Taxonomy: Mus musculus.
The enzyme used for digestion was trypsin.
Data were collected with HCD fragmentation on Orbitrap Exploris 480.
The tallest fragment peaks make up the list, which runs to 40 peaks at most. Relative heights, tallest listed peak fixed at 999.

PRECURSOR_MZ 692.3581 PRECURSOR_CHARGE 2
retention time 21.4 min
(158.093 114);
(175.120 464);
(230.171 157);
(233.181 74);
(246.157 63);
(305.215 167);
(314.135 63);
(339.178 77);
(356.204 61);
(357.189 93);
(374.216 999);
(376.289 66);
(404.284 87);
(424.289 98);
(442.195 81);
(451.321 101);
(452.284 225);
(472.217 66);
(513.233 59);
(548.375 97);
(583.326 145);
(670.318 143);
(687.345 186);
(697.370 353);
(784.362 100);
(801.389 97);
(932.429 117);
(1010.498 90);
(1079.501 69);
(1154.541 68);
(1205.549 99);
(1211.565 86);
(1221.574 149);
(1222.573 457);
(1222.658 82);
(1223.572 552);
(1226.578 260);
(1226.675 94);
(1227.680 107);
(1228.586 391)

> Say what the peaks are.
158.09: y1-NH3, 175.12: y1, 246.16: y2, 305.22: whole tag, 314.14: internal PTD, 356.20: y3-H2O, 357.19: y3-NH3, 374.22: y3, 424.29: a1, 442.20: internal PTDQ, 452.28: b1, 472.22: y4-NH3, 513.23: internal PTDQA, 583.33: b2, 670.32: y6-NH3, 687.35: y6, 697.37: b3, 784.36: y7-NH3, 801.39: y7, 932.43: y8, 1010.50: b6

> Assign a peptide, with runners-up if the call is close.
[+304.2071]-FMNPTDQAR - confident

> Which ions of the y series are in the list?
y1, y2, y3, y6, y7 and y8.